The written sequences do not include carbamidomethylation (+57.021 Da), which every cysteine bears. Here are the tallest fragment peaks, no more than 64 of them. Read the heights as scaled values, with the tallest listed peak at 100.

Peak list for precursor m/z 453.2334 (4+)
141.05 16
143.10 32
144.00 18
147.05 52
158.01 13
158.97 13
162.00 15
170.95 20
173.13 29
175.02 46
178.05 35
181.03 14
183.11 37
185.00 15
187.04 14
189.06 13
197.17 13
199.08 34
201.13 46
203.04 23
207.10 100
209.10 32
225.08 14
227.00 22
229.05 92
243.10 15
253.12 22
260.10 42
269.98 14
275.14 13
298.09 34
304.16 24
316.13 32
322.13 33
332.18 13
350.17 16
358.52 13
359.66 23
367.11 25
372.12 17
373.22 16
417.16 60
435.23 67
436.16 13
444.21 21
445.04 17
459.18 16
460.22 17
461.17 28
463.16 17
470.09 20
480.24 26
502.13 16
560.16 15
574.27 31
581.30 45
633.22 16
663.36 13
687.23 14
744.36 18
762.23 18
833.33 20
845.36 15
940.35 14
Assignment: LDSFQDTGIDHHALLK, 99%
Mods: none
Share of listed intensity explained: 32%
Bond coverage: 10 of 15
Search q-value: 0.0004
Measured neutral mass: 1808.904 Da
Assigned peaks:
141.05 16 n/a
143.10 32 n/a
144.00 18 n/a
147.05 52 y1
158.01 13 n/a
158.97 13 n/a
162.00 15 n/a
170.95 20 n/a
173.13 29 n/a
175.02 46 n/a
178.05 35 n/a
181.03 14 n/a
183.11 37 n/a
185.00 15 n/a
187.04 14 y3(2+)
189.06 13 n/a
197.17 13 n/a
199.08 34 n/a
201.13 46 a2
203.04 23 n/a
207.10 100 n/a
209.10 32 n/a
225.08 14 n/a
227.00 22 n/a
229.05 92 b2
243.10 15 y2-NH3
253.12 22 n/a
260.10 42 y2
269.98 14 n/a
275.14 13 n/a
298.09 34 b3-H2O
304.16 24 n/a
316.13 32 b3
322.13 33 n/a
332.18 13 n/a
350.17 16 n/a
358.52 13 n/a
359.66 23 y6(2+)
367.11 25 n/a
372.12 17 n/a
373.22 16 y3
417.16 60 y7(2+)
435.23 67 n/a
436.16 13 n/a
444.21 21 y4
445.04 17 n/a
459.18 16 n/a
460.22 17 n/a
461.17 28 n/a
463.16 17 b4
470.09 20 n/a
480.24 26 n/a
502.13 16 n/a
560.16 15 n/a
574.27 31 n/a
581.30 45 y5
633.22 16 n/a
663.36 13 n/a
687.23 14 n/a
744.36 18 n/a
762.23 18 n/a
833.33 20 y7
845.36 15 n/a
940.35 14 n/a

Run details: The peptides result from digestion with trypsin. Fragment ions were generated by HCD. Expect fragment mass errors of up to 0.5 m/z.